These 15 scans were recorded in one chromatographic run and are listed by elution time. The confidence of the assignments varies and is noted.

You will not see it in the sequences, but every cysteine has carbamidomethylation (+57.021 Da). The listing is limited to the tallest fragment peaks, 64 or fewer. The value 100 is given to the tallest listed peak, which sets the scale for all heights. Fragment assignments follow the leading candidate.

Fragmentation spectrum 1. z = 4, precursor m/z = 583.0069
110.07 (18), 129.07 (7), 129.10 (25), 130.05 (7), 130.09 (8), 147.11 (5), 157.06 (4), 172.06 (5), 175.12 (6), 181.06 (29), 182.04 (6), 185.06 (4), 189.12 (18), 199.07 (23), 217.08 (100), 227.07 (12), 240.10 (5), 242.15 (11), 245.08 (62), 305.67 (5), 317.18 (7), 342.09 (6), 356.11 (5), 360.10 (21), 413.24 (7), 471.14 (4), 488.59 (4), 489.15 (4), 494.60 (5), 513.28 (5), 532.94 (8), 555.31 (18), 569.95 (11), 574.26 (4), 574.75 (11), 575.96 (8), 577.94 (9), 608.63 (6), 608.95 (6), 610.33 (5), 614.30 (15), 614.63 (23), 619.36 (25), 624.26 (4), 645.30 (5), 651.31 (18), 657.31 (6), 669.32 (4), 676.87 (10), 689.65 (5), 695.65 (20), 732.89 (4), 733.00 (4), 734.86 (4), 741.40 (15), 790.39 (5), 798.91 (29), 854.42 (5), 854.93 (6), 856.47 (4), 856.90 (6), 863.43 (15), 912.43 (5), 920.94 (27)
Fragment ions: y1 147.11, y8 856.47, y10²⁺ 555.31, y11²⁺ 619.36, y11³⁺ 413.24, y12²⁺ 676.87, y13²⁺ 741.40, y13³⁺ 494.60, y14²⁺ 798.91, y14³⁺ 532.94, y15²⁺ 863.43, y15³⁺ 575.96, y16²⁺ 920.94, y16³⁺ 614.30, y17³⁺ 657.31, y18³⁺ 695.65, b2 245.08, b3 360.10, b4 489.15, y1-H2O 129.10, y1-NH3 130.09, y13-NH3²⁺ 732.89, y14-NH3²⁺ 790.39, y15-H2O²⁺ 854.42, y16-NH3²⁺ 912.43, b2-H2O 227.07, b3-H2O 342.09, b4-H2O 471.14, a2 217.08, y16³⁺ 13C 614.63, y15-H2O²⁺ 13C 854.93
Best candidate: DEDEDEDEDKPRPSRPSQGK
How sure: confident
Also possible: none found

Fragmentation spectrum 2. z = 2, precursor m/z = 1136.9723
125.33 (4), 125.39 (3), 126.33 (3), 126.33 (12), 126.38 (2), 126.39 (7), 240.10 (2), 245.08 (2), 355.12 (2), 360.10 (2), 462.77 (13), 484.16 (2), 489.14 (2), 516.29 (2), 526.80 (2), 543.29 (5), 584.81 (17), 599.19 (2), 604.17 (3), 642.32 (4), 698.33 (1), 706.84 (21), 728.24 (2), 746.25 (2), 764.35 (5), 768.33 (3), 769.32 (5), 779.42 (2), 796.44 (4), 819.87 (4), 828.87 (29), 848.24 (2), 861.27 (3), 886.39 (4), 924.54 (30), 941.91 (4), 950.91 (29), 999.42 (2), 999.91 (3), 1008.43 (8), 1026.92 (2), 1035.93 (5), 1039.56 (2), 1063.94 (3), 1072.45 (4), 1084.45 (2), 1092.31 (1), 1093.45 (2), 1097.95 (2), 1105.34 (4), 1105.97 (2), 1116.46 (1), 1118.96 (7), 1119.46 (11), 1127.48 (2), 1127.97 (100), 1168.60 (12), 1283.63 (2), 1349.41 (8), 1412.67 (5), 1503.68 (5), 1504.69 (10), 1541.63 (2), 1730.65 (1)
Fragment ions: y5 543.29, y7 796.44, y8 924.54, y9 1039.56, y10 1168.60, y10²⁺ 584.81, y11 1283.63, y11²⁺ 642.32, y12 1412.67, y12²⁺ 706.84, y13²⁺ 764.35, y14²⁺ 828.87, y15²⁺ 886.39, y16²⁺ 950.91, y17²⁺ 1008.43, y18²⁺ 1072.45, b6 746.25, b7 861.27, b9 1105.34, b11 1349.41, b14 1730.65, b17²⁺ 1035.93, b18²⁺ 1084.45, y7-NH3 779.42, y12-NH3²⁺ 698.33, y14-H2O²⁺ 819.87, y16-H2O²⁺ 941.91, y17-H2O²⁺ 999.42, y17-NH3²⁺ 999.91, y18-NH3²⁺ 1063.94, b2-H2O 240.10, b3-H2O 355.12, b4-H2O 484.16, b5-H2O 599.19, b6-H2O 728.24, b17-H2O²⁺ 1026.92, precursor-H2O²⁺ 1127.97, internal DE 245.08, internal DED 360.10, internal DEDE 489.14
Best candidate: EQDEDEDEDEDKPRPSRPS
How sure: confident
Also possible: none found

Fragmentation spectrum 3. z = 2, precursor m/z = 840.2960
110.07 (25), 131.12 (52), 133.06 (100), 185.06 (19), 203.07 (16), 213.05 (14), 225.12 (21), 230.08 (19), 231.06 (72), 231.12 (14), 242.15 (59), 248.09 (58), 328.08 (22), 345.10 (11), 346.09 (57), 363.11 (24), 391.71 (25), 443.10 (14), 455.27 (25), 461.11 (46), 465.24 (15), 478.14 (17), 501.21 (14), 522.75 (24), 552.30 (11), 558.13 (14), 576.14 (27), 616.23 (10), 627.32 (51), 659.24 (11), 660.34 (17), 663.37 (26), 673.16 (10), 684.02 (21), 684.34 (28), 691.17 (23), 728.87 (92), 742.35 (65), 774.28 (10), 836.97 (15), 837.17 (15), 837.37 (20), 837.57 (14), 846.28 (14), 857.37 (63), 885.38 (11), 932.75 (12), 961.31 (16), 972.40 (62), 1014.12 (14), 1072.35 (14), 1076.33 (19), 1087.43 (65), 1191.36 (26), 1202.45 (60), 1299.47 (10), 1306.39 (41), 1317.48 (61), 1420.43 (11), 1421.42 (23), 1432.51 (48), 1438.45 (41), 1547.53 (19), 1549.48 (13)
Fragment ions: y1 133.06, y2 248.09, y3 363.11, y4 478.14, y13 1438.45, b2 242.15, b4 455.27, b6 627.32, b7 742.35, b8 857.37, b9 972.40, b10 1087.43, b11 1202.45, b12 1317.48, b12²⁺ 659.24, b13 1432.51, b14 1547.53, b14²⁺ 774.28, y2-H2O 230.08, y2-NH3 231.06, y3-H2O 345.10, y3-NH3 346.09, y4-NH3 461.11, y5-NH3 576.14, y6-NH3 691.17, y13-H2O 1420.43, y13-NH3 1421.42, y14-NH3 1549.48, b2-NH3 225.12, b12-H2O 1299.47
Best candidate: IQGRGDDDDDDDDDN
How sure: confident
Also possible: none found

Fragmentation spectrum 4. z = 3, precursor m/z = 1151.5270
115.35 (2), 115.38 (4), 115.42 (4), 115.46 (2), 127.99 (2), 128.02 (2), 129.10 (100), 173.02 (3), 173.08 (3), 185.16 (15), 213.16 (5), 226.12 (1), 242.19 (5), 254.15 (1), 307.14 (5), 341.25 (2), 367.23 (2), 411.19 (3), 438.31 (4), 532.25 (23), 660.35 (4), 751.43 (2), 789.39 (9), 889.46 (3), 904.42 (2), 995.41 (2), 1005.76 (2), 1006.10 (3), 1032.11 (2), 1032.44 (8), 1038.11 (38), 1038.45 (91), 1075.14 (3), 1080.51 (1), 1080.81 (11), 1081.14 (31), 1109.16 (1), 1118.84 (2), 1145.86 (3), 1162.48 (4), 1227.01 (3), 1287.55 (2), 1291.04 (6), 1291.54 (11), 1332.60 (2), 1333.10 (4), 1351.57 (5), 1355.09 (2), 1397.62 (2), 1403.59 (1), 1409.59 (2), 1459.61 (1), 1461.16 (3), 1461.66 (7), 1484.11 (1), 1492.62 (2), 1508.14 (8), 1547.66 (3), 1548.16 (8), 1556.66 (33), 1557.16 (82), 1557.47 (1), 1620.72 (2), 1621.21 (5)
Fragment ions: y2 307.14, y4 532.25, y5 660.35, y6 789.39, y7 904.42, y10 1291.54, y21²⁺ 1351.57, y23²⁺ 1459.61, y24²⁺ 1508.14, y25²⁺ 1556.66, y25³⁺ 1038.11, y26²⁺ 1620.72, y26³⁺ 1080.81, b2 213.16, b3 341.25, b4 438.31, b7 751.43, b22²⁺ 1332.60, b24²⁺ 1461.16, y1-H2O 129.10, y25-H2O²⁺ 1547.66, y25-NH3²⁺ 1548.16, a2 185.16, precursor-NH3³⁺ 1145.86, internal PPTD 411.19, y25³⁺ 13C 1038.45, y26³⁺ 13C 1081.14, b22²⁺ 13C 1333.10, b24²⁺ 13C 1461.66, y25²⁺ 13C 1557.16, y26²⁺ 13C 1621.21
Best candidate: VIKPPTDEQQQRPQEEEEEEEDEKPQCK
How sure: probable
Also possible: none found

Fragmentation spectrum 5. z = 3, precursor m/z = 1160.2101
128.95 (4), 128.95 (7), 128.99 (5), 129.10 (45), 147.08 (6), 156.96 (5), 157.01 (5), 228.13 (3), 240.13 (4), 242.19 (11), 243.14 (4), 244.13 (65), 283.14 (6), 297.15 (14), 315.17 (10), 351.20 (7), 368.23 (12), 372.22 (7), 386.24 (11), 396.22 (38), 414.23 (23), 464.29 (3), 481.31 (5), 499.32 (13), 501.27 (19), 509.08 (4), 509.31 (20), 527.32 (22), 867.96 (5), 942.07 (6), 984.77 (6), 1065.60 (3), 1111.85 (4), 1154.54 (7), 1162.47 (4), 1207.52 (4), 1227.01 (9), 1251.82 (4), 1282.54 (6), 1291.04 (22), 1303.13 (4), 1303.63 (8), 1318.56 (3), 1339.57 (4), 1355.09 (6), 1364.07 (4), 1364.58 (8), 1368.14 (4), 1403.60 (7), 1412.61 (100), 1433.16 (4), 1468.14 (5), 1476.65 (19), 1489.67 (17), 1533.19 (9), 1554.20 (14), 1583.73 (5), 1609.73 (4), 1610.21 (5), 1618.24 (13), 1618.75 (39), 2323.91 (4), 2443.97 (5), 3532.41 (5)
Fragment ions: y1 147.08, y2 244.13, y3 372.22, y4 501.27, y19²⁺ 1207.52, y22²⁺ 1364.07, y23²⁺ 1412.61, y24²⁺ 1476.65, y25²⁺ 1533.19, b3 228.13, b4 315.17, b5 414.23, b6 527.32, b11 1065.60, b16²⁺ 867.96, b23²⁺ 1303.13, b26²⁺ 1489.67, b27²⁺ 1554.20, b28²⁺ 1618.24, y23-H2O²⁺ 1403.60, y24-NH3²⁺ 1468.14, b4-H2O 297.15, b5-H2O 396.22, b6-H2O 509.31, b28-NH3²⁺ 1609.73, a5 386.24, a6 499.32, precursor-NH3³⁺ 1154.54, internal IK 242.19, b23²⁺ 13C 1303.63, y22²⁺ 13C 1364.58, b28²⁺ 13C 1618.75
Best candidate: GGLSVIKPPTDEQQQRPQEEEEEEEDEKPQ
How sure: probable
Also possible: none found

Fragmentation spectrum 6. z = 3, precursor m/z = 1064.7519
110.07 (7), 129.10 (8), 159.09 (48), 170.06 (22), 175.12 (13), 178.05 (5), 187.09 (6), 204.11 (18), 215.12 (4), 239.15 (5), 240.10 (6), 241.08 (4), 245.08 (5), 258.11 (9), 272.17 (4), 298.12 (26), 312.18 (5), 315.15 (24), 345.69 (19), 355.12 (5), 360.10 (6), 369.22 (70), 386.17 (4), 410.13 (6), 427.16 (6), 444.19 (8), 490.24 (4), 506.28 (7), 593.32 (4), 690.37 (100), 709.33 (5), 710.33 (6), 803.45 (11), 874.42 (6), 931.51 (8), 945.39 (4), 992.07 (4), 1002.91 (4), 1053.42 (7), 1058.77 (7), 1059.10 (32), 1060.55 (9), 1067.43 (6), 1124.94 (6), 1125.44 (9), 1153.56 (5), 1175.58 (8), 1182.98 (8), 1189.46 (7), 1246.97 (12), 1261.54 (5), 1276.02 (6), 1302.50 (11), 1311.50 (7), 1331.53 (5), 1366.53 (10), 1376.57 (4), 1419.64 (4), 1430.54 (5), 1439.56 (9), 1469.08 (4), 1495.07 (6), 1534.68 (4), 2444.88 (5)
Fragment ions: y1 175.12, y2 272.17, y3 369.22, y4 506.28, y5 593.32, y6 690.37, y6²⁺ 345.69, y7 803.45, y8 931.51, y9 1060.55, y10 1175.58, y12 1419.64, y12²⁺ 710.33, y13 1534.68, y16²⁺ 945.39, y17²⁺ 1002.91, y18²⁺ 1067.43, y19²⁺ 1124.94, y20²⁺ 1189.46, y21²⁺ 1246.97, y24²⁺ 1439.56, b2 315.15, b3 444.19, y22-NH3²⁺ 1302.50, y23-NH3²⁺ 1366.53, y24-H2O²⁺ 1430.54, y25-NH3²⁺ 1495.07, b2-NH3 298.12, b3-NH3 427.16, internal QE-H2O 240.10, internal DE 245.08, internal QE 258.11, internal DED 360.10, internal QEQ 386.17, imm. H 110.07, imm. W 159.09, y19²⁺ 13C 1125.44
Best candidate: WQEQQDEDEDED(-h2o)EDDEDEQIPSHPPR
How sure: unlikely
Also possible: WQEQQDEDEDE(-h2o)DEDDEDEQIPSHPPR (unlikely); WQEQQDEDEDEDE(-h2o)DDEDEQIPSHPPR (unlikely)
The peaks do not settle the modification site.

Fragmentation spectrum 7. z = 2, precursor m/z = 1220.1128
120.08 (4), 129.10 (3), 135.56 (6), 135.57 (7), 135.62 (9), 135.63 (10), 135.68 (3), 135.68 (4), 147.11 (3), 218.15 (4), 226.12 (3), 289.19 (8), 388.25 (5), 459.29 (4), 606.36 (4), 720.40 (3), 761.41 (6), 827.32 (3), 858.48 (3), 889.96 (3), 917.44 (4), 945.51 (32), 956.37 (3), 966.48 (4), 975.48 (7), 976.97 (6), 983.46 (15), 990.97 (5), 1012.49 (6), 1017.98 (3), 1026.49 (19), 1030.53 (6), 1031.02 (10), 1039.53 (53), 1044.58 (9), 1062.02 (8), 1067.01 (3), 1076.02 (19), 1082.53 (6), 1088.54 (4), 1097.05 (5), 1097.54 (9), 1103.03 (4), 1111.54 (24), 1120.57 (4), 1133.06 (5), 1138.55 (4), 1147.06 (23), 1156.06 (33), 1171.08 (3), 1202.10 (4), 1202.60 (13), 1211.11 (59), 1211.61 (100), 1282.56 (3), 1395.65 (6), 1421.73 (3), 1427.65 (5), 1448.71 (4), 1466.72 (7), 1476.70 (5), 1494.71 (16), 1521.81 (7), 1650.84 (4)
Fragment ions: y1 147.11, y2 218.15, y3 289.19, y4 388.25, y5 459.29, y6 606.36, y7 720.40, y9 945.51, y10 1044.58, y16 1650.84, y17²⁺ 889.96, y20²⁺ 1039.53, y21²⁺ 1097.05, b8 956.37, b12 1282.56, b13 1395.65, b14 1494.71, y1-H2O 129.10, y20-H2O²⁺ 1030.53, y20-NH3²⁺ 1031.02, y21-NH3²⁺ 1088.54, b14-H2O 1476.70, a14 1466.72, precursor-H2O²⁺ 1211.11, precursor-NH3²⁺ 1211.61, internal PQ 226.12, imm. F 120.08, y21²⁺ 13C 1097.54
Best candidate: VFDGELQEGGVLIVPQNFAVAAK + a calcium ion in place of two protons (+37.947 Da) (site open)
How sure: probable
Also possible: none found

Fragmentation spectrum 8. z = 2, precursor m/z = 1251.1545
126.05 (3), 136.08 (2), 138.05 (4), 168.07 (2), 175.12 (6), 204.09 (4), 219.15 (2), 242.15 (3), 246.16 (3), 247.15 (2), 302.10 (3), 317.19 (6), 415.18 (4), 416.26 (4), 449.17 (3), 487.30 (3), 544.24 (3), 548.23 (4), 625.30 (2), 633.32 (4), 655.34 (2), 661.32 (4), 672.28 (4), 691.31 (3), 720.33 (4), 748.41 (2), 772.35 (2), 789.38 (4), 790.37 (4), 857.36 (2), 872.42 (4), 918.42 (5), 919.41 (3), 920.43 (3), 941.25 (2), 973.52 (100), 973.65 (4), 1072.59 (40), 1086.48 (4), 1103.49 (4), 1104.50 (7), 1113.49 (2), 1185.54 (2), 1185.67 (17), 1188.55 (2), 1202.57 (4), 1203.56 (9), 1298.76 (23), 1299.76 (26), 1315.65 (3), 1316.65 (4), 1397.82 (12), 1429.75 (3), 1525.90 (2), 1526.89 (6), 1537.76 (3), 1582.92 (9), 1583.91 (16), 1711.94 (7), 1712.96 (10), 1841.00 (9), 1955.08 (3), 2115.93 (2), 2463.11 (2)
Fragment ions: y1 175.12, y2 246.16, y3 317.19, y4 416.26, y5 487.30, y7 748.41, y9 973.52, y10 1072.59, y11 1185.67, y12 1298.76, y13 1397.82, y14 1526.89, y15 1583.91, y16 1712.96, y17 1841.00, b2 247.15, b5 548.23, b6 661.32, b7 789.38, b8 918.42, b10 1104.50, b11 1203.56, b12 1316.65, b7-NH3 772.35, b10-H2O 1086.48, b11-H2O 1185.54, a2 219.15, a6 633.32, internal LQ 242.15, internal DGE 302.10, internal DGEL 415.18, internal FDGE 449.17, y12 13C 1299.76
Best candidate: VFDGELQEGQ(deam)VLIVPQNFAVAAR
How sure: likely
Also possible: VFDGELQ(deam)EGQVLIVPQNFAVAAR (unlikely)
The peaks do not settle the modification site.

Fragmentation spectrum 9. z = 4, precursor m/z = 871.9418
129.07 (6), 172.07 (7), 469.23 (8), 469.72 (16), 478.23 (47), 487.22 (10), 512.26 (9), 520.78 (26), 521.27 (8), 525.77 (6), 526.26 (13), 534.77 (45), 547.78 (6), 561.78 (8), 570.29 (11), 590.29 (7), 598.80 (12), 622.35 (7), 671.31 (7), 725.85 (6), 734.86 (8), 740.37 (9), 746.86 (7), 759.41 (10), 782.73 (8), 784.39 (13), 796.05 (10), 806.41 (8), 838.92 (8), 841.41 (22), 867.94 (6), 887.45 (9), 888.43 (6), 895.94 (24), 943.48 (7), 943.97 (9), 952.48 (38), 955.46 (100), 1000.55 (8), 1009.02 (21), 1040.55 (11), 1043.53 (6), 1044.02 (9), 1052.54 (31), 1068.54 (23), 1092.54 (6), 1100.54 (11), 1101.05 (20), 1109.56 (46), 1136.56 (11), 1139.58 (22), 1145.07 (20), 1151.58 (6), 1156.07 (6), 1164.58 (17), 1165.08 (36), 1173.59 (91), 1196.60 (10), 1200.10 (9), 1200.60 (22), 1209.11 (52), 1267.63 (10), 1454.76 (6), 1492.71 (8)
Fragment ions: y5 622.35, y6 759.41, y8 1000.55, y12 1492.71, y12²⁺ 746.86, y14²⁺ 838.92, y15²⁺ 895.94, y16²⁺ 952.48, y17²⁺ 1009.02, y18²⁺ 1052.54, y19²⁺ 1109.56, y20²⁺ 1145.07, y21²⁺ 1173.59, y21³⁺ 782.73, y22²⁺ 1209.11, y22³⁺ 806.41, b4 487.22, b6 671.31, b7 784.39, b8 841.41, b9 955.46, b9²⁺ 478.23, b10 1068.54, b10²⁺ 534.77, b11 1139.58, b11²⁺ 570.29, b12 1196.60, b12²⁺ 598.80, b13 1267.63, b15²⁺ 734.86, y16-H2O²⁺ 943.48, y16-NH3²⁺ 943.97, y18-H2O²⁺ 1043.53, y18-NH3²⁺ 1044.02, y19-NH3²⁺ 1101.05, y20-NH3²⁺ 1136.56, y21-H2O²⁺ 1164.58, y21-NH3²⁺ 1165.08, y22-H2O²⁺ 1200.10, y22-NH3²⁺ 1200.60, b9-H2O²⁺ 469.23, b9-NH3²⁺ 469.72, b10-H2O²⁺ 525.77, b10-NH3²⁺ 526.26, b11-NH3²⁺ 561.78, b12-NH3²⁺ 590.29, b15-H2O²⁺ 725.85, a10 1040.55, internal AG 129.07, internal GN 172.07
Best candidate: TNDRPSIGNLAGANSLLNALPEEVIQHTFNLK and a calcium ion in place of two protons (+37.947 Da), position not fixed by the fragments
How sure: probable
Also possible: none found

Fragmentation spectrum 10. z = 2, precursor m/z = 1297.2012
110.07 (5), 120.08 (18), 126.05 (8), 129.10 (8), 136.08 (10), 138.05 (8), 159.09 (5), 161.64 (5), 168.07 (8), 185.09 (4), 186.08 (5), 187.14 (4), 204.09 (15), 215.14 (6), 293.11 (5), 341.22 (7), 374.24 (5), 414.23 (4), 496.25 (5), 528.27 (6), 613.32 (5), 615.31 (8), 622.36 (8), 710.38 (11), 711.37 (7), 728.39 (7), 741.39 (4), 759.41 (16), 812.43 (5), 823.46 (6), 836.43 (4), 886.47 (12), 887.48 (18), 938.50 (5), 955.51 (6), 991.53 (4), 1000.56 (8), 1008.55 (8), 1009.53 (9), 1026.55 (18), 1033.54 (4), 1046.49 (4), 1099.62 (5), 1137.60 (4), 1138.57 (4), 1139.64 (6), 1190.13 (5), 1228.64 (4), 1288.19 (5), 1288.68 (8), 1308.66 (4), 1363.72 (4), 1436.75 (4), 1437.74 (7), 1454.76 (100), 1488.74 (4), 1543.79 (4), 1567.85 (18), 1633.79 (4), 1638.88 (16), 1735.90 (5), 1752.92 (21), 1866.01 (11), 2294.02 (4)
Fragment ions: y3 374.24, y5 622.36, y6 759.41, y7 887.48, y8 1000.56, y9 1099.62, y12 1454.76, y13 1567.85, y14 1638.88, y15 1752.92, y16 1866.01, y22²⁺ 1190.13, b2 215.14, b5 414.23, b6 528.27, b7 615.31, b8 728.39, b10 955.51, b11 1026.55, b12 1139.64, y1-H2O 129.10, y6-H2O 741.39, y12-H2O 1436.75, y12-NH3 1437.74, y15-NH3 1735.90, b8-H2O 710.38, b8-NH3 711.37, b9-H2O 823.46, b10-NH3 938.50, b11-H2O 1008.55, b11-NH3 1009.53, a2 187.14, precursor-H2O²⁺ 1288.19, precursor-NH3²⁺ 1288.68, internal LLN 341.22, imm. H 110.07, imm. F 120.08
Best candidate: TLAGANSLLNALPEEVIQHTFNLK
How sure: confident
Also possible: none found

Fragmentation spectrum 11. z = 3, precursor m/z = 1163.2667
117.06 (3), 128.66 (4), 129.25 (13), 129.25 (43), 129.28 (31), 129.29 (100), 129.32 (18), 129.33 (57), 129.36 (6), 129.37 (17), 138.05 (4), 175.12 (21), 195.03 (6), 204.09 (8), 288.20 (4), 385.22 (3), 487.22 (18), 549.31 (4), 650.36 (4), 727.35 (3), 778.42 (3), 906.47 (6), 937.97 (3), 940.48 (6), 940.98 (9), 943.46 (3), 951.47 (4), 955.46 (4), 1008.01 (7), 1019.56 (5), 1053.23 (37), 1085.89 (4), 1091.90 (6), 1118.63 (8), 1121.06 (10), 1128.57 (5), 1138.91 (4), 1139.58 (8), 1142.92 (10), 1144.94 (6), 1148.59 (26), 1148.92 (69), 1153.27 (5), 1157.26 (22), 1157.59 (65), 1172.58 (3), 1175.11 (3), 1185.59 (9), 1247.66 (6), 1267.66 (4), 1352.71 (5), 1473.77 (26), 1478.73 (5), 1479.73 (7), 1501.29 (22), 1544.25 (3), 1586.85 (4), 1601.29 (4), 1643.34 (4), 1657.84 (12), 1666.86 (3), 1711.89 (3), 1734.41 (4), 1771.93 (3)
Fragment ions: nothing assigned
Best candidate: unidentified

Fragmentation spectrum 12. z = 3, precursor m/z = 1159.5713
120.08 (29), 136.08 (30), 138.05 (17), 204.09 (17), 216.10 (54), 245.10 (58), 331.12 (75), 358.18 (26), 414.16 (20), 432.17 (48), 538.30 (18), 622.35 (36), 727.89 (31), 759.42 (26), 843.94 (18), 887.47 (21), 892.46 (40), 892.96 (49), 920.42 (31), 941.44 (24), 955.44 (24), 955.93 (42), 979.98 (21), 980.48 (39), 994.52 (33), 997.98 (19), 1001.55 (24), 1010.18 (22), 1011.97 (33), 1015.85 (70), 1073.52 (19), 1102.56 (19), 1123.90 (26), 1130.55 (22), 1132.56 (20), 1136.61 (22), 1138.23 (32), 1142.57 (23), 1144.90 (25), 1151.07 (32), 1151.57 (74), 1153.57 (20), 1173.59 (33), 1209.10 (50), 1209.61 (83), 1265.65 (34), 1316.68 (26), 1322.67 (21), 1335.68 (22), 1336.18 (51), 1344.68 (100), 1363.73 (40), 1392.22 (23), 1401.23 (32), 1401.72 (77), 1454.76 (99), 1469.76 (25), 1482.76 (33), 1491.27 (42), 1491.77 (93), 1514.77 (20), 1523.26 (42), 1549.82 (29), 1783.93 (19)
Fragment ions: nothing assigned
Best candidate: no confident match

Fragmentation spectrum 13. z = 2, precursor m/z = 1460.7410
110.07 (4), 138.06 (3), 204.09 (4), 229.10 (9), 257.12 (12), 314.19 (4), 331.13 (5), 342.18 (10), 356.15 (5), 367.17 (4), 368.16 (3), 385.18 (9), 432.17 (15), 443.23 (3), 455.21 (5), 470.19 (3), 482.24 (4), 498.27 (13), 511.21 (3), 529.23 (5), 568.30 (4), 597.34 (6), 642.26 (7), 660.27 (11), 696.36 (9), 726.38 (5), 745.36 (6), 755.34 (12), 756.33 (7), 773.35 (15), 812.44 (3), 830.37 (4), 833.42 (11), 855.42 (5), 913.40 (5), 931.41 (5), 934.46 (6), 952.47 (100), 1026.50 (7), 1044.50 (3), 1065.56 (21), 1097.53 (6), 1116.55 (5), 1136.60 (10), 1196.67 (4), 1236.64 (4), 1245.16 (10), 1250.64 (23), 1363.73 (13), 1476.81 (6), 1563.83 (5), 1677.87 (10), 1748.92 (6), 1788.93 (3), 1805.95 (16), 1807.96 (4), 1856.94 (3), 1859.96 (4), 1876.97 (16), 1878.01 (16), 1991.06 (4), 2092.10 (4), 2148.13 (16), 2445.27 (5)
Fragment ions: y2 257.12, y3 385.18, y4 498.27, y5 597.34, y6 726.38, y7 855.42, y8 952.47, y9 1065.56, y10 1136.60, y11 1250.64, y12 1363.73, y13 1476.81, y14 1563.83, y15 1677.87, y16 1748.92, y17 1805.95, y18 1876.97, y21 2148.13, y24²⁺ 1245.16, b3 331.13, b4 432.17, b5 529.23, b6 660.27, b7 773.35, b8 830.37, b9 931.41, b10 1044.50, y3-H2O 367.17, y3-NH3 368.16, y8-H2O 934.46, y17-NH3 1788.93, y18-NH3 1859.96, y24-NH3²⁺ 1236.64, b5-H2O 511.21, b6-H2O 642.26, b7-H2O 755.34, b9-H2O 913.40, b10-H2O 1026.50, b11-H2O 1097.53, a7 745.36, internal PM 229.10, internal PMI 342.18, internal PEE 356.15, internal TPMI 443.23, internal PEEV 455.21, internal PEEVI 568.30, internal PEEVIQ 696.36, imm. H 110.07
Best candidate: TNDTPMIGTLAGANSLLNALPEEVIQHT
How sure: confident
Also possible: none found

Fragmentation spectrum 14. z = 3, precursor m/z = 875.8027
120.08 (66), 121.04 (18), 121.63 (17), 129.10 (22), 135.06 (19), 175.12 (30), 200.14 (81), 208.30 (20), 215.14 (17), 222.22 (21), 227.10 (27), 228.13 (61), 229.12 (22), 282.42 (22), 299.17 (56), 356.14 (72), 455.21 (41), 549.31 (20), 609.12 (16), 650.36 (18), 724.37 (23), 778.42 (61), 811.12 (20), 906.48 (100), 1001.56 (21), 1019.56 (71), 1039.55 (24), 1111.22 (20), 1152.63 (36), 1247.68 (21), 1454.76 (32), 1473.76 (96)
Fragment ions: y1 175.12, y4 549.31, y5 650.36, y6 778.42, y7 906.48, y8 1019.56, y10 1247.68, y12 1473.76, b2 228.13, b3 299.17, b11 1039.55, b12 1152.63, y8-H2O 1001.56, b8-NH3 724.37, a2 200.14, internal PE 227.10, internal EV 229.12, internal PEE 356.14, internal PEEV 455.21, imm. F 120.08
Best candidate: NLAGANSLLNALPEEVIQQTFNLR
How sure: probable
Also possible: none found

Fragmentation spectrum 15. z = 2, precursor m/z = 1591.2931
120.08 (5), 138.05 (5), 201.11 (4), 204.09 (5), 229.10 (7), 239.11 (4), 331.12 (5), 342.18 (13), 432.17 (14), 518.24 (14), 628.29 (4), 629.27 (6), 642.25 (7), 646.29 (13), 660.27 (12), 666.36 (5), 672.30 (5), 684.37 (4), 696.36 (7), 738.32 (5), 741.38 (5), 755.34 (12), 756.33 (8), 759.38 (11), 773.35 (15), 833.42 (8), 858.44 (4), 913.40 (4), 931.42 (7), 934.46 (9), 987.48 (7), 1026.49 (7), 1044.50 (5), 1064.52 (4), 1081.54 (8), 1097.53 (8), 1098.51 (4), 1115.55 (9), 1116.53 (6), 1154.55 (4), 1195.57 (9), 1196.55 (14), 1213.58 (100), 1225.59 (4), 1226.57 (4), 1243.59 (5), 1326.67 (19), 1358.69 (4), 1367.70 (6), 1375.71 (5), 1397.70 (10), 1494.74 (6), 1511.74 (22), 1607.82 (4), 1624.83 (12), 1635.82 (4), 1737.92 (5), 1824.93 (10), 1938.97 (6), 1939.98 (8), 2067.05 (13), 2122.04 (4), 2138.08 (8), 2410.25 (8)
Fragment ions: y4 518.24, y5 646.29, y6 759.38, y7 858.44, y8 987.48, y9 1116.53, y10 1213.58, y11 1326.67, y12 1397.70, y13 1511.74, y14 1624.83, y15 1737.92, y16 1824.93, y17 1938.97, y19 2067.05, y20 2138.08, y26²⁺ 1375.71, b3 331.12, b4 432.17, b6 660.27, b7 773.35, b9 931.42, b10 1044.50, b11 1115.55, b13 1243.59, y5-H2O 628.29, y5-NH3 629.27, y10-H2O 1195.57, y10-NH3 1196.55, y13-NH3 1494.74, y14-NH3 1607.82, b6-H2O 642.25, b7-H2O 755.34, b7-NH3 756.33, b9-H2O 913.40, b10-H2O 1026.49, b11-H2O 1097.53, b11-NH3 1098.51, b12-H2O 1154.55, b13-H2O 1225.59, b13-NH3 1226.57, internal PM-CO 201.11, internal PM 229.10, internal HT 239.11, internal PMI 342.18, internal PEEVIQ 696.36, imm. F 120.08, y17 13C 1939.98
Best candidate: TNDTPMIGTLAGANSLLNALPEEVIQHTFN
How sure: confident
Also possible: none found

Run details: Alkaline extraction (pH 12.5), acid precipitation (pH 4.5), resolubilization at pH 7.2, 3 kDa ultrafiltration; DTT/IAA, S-trap trypsin digestion; nanoLC C18 100-min gradient, Orbitrap Exploris 480 DDA. Conditions of this sample: organism: Glycine max; material: soybean protein isolate; extract: alkaline extraction, acid precipitation, soluble at pH 7.2, ultrafiltration 3 kDa. Digestion enzyme: trypsin. Run on Orbitrap Exploris 480, fragmented with HCD.